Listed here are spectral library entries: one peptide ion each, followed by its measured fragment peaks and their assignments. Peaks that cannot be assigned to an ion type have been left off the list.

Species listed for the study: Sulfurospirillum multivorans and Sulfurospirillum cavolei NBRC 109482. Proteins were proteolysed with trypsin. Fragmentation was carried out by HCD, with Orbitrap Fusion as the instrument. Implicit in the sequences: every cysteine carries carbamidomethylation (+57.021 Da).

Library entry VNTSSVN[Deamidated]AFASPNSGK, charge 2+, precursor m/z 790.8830
129.102 = 6 "y1-H2O"; 147.113 = 3 "y1"; 186.124 = 4 "a2"; 197.092 = 8 "b2-NH3"; 204.134 = 4 "y2"; 214.119 = 38 "b2"
216.098 = 15 "internal NT"; 256.129 = 4 "internal ASP"; 291.166 = 8 "y3"; 297.156 = 6 "b3-H2O"; 315.166 = 18 "b3"; 384.188 = 9 "b4-H2O"
405.209 = 4 "y4"; 471.220 = 15 "b5-H2O"; 484.252 = 4 "y5-H2O"; 485.236 = 5 "y5-NH3"; 489.230 = 3 "b5"; 502.262 = 68 "y5"
570.289 = 6 "b6-H2O"; 589.295 = 38 "y6"; 660.332 = 25 "y7"; 781.880 = 6 "p-H2O^2"; 782.379 = 6 "p-H2O^2 M+1"; 807.400 = 43 "y8"
878.438 = 26 "y9"; 976.438 = 5 "y10-NH3"; 993.464 = 100 "y10"; 1092.533 = 27 "y11"; 1179.565 = 24 "y12"; 1266.597 = 18 "y13"
1367.646 = 10 "y14"
ID confidence: very strong, 99%

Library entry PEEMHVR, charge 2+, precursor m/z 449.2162
110.071 = 12 "Imm-H"; 158.092 = 3 "y1-NH3"; 175.119 = 35 "y1"; 199.108 = 51 "a2"; 227.103 = 30 "b2"; 237.134 = 3 "internal HV"
257.161 = 2 "y2-NH3"; 259.092 = 2 "internal EE"; 269.107 = 3 "internal MH"; 274.187 = 10 "y2"; 327.163 = 4 "y5-H2O^2"; 356.145 = 14 "b3"
380.139 = 2 "internal EMH-H2O"; 391.684 = 8 "y6-H2O^2"; 394.220 = 5 "y3-NH3"; 398.149 = 7 "internal EMH"; 411.246 = 20 "y3"; 497.218 = 2 "internal EMHV"
525.261 = 3 "y4-NH3"; 527.192 = 4 "internal EEMH"; 542.287 = 35 "y4"; 596.250 = 3 "a5"; 624.245 = 4 "b5"; 653.320 = 8 "y5-H2O"
654.301 = 5 "y5-NH3"; 671.330 = 85 "y5"; 782.363 = 9 "y6-H2O"; 783.348 = 5 "y6-NH3"; 800.373 = 100 "y6"
ID confidence: very strong, 99%

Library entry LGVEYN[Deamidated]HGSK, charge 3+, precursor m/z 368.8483
102.055 = 5 "Imm-E"; 110.071 = 7 "Imm-H"; 129.102 = 100 "y1-H2O"; 130.086 = 8 "y1-NH3"; 136.076 = 15 "Imm-Y"; 143.118 = 9 "a2"
147.113 = 10 "y1"; 157.097 = 23 "internal GV"; 171.113 = 8 "b2"; 195.088 = 7 "internal HG"; 201.123 = 14 "internal VE-CO"; 214.616 = 3 "y4^2"
225.098 = 8 "internal N[Deamidated]H-CO"; 229.118 = 6 "internal VE"; 234.145 = 4 "y2"; 253.093 = 4 "internal N[Deamidated]H"; 272.130 = 3 "y5^2"; 273.156 = 2 "y3-H2O"
282.120 = 3 "internal HGS"; 286.140 = 3 "internal GVE"; 291.166 = 21 "y3"; 310.115 = 3 "internal N[Deamidated]HG"; 353.662 = 2 "y6^2"; 397.147 = 3 "internal N[Deamidated]HGS"
409.177 = 10 "y7-H2O^2"; 410.215 = 7 "y4-H2O"; 416.156 = 5 "internal YN[Deamidated]H"; 428.225 = 37 "y4"; 473.178 = 2 "internal YN[Deamidated]HG"; 525.242 = 8 "y5-H2O"
526.226 = 2 "y5-NH3"; 543.253 = 23 "y5"; 545.199 = 3 "internal EYN[Deamidated]H"; 688.306 = 7 "y6-H2O"; 706.316 = 16 "y6"; 817.348 = 13 "y7-H2O"
835.359 = 13 "y7"
ID confidence: very strong, 99%

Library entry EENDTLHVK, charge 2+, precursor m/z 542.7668
102.055 = 14 "a1"; 110.071 = 33 "Imm-H"; 129.102 = 74 "y1-H2O"; 130.086 = 36 "y1-NH3"; 147.113 = 81 "y1"; 230.077 = 18 "internal ND"
231.097 = 63 "a2"; 237.135 = 29 "internal HV"; 241.082 = 54 "b2-H2O"; 246.181 = 57 "y2"; 251.150 = 10 "internal LH"; 259.092 = 26 "b2"
350.218 = 12 "internal LHV"; 352.198 = 14 "internal TLH"; 355.125 = 31 "b3-H2O"; 383.240 = 80 "y3"; 405.211 = 11 "y7-NH3^2"; 413.724 = 21 "y7^2"
469.241 = 18 "y8-H2O^2"; 470.152 = 18 "b4-H2O"; 496.324 = 35 "y4"; 533.762 = 77 "p-H2O^2"; 571.200 = 21 "b5-H2O"; 597.372 = 69 "y5"
712.399 = 55 "y6"; 809.414 = 16 "y7-NH3"; 821.343 = 22 "b7-H2O"; 826.443 = 100 "y7"
ID confidence: very strong, 99%